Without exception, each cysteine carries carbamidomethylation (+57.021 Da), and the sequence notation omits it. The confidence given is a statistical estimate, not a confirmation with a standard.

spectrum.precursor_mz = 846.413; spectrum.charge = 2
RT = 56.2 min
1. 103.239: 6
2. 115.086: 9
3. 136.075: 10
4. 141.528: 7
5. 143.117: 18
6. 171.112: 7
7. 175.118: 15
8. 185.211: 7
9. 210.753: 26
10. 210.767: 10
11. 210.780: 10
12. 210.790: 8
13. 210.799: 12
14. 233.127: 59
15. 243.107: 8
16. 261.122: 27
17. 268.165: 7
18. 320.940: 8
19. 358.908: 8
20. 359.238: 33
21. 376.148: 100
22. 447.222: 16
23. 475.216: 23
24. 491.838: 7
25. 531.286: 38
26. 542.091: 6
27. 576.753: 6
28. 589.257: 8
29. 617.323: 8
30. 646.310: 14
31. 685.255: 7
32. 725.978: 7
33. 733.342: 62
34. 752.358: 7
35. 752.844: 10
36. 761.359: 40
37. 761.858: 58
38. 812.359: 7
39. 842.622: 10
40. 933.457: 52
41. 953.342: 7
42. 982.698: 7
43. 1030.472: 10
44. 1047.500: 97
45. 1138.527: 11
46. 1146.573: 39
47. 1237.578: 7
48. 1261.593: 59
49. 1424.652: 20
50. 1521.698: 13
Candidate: GLPYDVNSLSDGDLAR (99%)
Share of listed intensity explained: 78%; Bonds covered: 11 of 15; Source protein: Lamina-associated polypeptide 2-like isoform X1 (LOC116301086, A0A6P8IGT1); Location: 89-104
Assigned peaks:
1. 103.239: 6 (n/a)
2. 115.086: 9 (n/a)
3. 136.075: 10 (imm. Y)
4. 141.528: 7 (n/a)
5. 143.117: 18 (a2)
6. 171.112: 7 (b2)
7. 175.118: 15 (y1)
8. 185.211: 7 (n/a)
9. 210.753: 26 (n/a)
10. 210.767: 10 (n/a)
11. 210.780: 10 (n/a)
12. 210.790: 8 (n/a)
13. 210.799: 12 (n/a)
14. 233.127: 59 (internal-PY-CO)
15. 243.107: 8 (n/a)
16. 261.122: 27 (internal-PY)
17. 268.165: 7 (b3)
18. 320.940: 8 (n/a)
19. 358.908: 8 (n/a)
20. 359.238: 33 (y3)
21. 376.148: 100 (internal-PYD)
22. 447.222: 16 (n/a)
23. 475.216: 23 (internal-PYDV)
24. 491.838: 7 (n/a)
25. 531.286: 38 (y5)
26. 542.091: 6 (n/a)
27. 576.753: 6 (n/a)
28. 589.257: 8 (internal-PYDVN)
29. 617.323: 8 (n/a)
30. 646.310: 14 (y6)
31. 685.255: 7 (n/a)
32. 725.978: 7 (n/a)
33. 733.342: 62 (y7)
34. 752.358: 7 (y14-H2O^2)
35. 752.844: 10 (y14-NH3^2)
36. 761.359: 40 (y14^2)
37. 761.858: 58 (y14^2 13C)
38. 812.359: 7 (n/a)
39. 842.622: 10 (n/a)
40. 933.457: 52 (y9)
41. 953.342: 7 (n/a)
42. 982.698: 7 (n/a)
43. 1030.472: 10 (y10-NH3)
44. 1047.500: 97 (y10)
45. 1138.527: 11 (n/a)
46. 1146.573: 39 (y11)
47. 1237.578: 7 (n/a)
48. 1261.593: 59 (y12)
49. 1424.652: 20 (y13)
50. 1521.698: 13 (y14)

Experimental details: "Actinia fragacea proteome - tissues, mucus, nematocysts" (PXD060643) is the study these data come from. The sample was prepared from Actinia fragacea. The proteins underwent trypsin digestion. Spectrometer: Q Exactive HF.